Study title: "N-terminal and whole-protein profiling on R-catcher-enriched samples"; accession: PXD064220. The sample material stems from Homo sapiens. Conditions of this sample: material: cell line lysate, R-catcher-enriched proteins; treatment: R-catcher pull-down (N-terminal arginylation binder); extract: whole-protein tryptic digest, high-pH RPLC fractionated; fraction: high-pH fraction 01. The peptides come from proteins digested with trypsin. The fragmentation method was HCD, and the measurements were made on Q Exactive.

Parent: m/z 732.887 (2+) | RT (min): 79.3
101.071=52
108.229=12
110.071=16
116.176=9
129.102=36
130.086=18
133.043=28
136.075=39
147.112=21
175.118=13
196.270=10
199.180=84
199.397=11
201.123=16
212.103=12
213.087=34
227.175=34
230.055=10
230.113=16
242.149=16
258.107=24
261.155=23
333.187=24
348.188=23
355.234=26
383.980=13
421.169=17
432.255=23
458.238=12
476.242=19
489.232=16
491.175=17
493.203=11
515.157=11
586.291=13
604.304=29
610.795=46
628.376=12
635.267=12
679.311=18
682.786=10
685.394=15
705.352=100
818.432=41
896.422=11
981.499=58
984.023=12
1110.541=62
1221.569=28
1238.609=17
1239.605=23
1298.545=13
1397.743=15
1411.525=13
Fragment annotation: 147.112 y_1, 261.155 y_2, 348.188 y_3, 476.242 y_4, 604.304 y_5, 705.352 y_6, 818.432 y_7, 981.499 y_8, 1110.541 y_9, 1238.609 y_10, 227.175 b_2, 355.234 b_3, 129.102 y_1-H2O, 130.086 y_1-NH3, 458.238 y_4-H2O, 586.291 y_5-H2O, 1221.569 y_10-NH3, 610.795 y_10-H2O²⁺, 199.180 a_2, 212.103 int. TQ-H2O, 230.113 int. TQ, 242.149 int. LQ, 258.107 int. QE, 421.169 int. QEY, 101.071 Imm-Q, 136.075 Imm-Y, 1239.605 y_10 13C
Proposed peptide: ILQEYITQQSNK
Match probability: 99%
Lower-ranked matches: none close
Elemental formula: C64H105N17O22
Calculated mass: 1463.7620 Da
Bond coverage: 10 of 11
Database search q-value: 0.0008
Protein match: AP-1 complex subunit mu-2 (AP1M2, Q9Y6Q5)
Location: 130-141
Protein's organism: Homo sapiens
Order not shown by the fragments: none